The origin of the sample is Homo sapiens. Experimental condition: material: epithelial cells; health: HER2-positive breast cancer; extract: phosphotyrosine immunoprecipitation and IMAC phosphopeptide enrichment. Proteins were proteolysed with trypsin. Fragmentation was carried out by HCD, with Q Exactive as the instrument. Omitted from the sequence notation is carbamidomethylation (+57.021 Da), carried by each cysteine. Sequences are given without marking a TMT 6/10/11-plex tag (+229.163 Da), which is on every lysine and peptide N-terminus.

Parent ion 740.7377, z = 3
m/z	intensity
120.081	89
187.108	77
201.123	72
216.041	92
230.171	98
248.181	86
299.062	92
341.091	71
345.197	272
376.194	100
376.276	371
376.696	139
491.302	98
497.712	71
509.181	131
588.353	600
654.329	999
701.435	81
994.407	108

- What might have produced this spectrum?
  DPPDPY[+79.9663]VSLLLLPDK [near certain, 98%]

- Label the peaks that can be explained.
  187.108  VS internal
201.123  SL internal
216.041  immonium Y(ph)
230.171  cleaved tag
341.091  PY[+79.9663] internal
345.197  b1
376.276  y1
491.302  y2
588.353  y3
654.329  b4
701.435  y4
994.407  b6

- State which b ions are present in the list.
  b1, b4 and b6.